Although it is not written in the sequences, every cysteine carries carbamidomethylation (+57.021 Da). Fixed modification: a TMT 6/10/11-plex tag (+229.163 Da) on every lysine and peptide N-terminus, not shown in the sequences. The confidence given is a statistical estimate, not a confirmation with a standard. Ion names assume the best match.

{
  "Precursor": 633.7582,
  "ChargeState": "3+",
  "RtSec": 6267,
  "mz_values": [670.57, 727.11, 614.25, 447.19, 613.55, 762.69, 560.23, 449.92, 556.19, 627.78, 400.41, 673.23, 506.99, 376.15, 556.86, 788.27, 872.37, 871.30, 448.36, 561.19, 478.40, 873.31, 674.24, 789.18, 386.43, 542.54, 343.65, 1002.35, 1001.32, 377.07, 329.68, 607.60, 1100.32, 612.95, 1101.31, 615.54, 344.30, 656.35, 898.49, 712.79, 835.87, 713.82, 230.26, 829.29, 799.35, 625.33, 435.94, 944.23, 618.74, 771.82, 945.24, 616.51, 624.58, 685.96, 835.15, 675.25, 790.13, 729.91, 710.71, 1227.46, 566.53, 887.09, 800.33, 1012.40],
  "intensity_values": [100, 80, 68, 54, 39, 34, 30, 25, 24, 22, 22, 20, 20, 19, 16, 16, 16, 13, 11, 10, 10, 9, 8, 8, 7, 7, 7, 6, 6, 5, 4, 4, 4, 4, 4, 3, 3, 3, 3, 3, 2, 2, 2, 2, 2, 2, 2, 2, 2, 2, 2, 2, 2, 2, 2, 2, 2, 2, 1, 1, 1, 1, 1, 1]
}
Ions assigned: 376.15 (y1 +K) | 447.19 (y2 +A) | 560.23 (y3 +L) | 673.23 (y4 +L) | 788.27 (y5 +D) | 343.65 (b2 2+ +KV) | 799.35 (b3 +I) | 400.41 (b3 2+) | 898.49 (b4 +V) | 449.92 (b4 2+) | 478.40 (b5 2+ +G) | 506.99 (b6 2+ +G) | 556.19 (b7 2+ +V) | 614.25 (b8 2+ +D) | 670.57 (b9 2+ +L) | 727.11 (b10 2+ +L) | 762.69 (b11 2+ +A) | 656.35 (y4-NH3) | 627.78 (precursor-H2O 3+) | 377.07 (y1 isotope) | 448.36 (y2 isotope) | 561.19 (y3 isotope) | 674.24 (y4 isotope) | 789.18 (y5 isotope) | 800.33 (b3 isotope)
Possible sequences:
1) KVIVGGVDLLAK (0.99)
Mods: only the fixed ones
Formula: C80[13C]12H162N17[15N]3O21
Theoretical neutral mass: 1898.2537 Da
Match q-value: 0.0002
Source protein: Kinesin-like protein KIF3A (Kif3a, P28741)

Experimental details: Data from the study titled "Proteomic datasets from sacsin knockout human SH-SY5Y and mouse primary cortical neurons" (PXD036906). Source species: Mus musculus. Digestion enzyme: trypsin. Frag. method: CID. Fragment masses are of low resolution, good to about 0.5 m/z.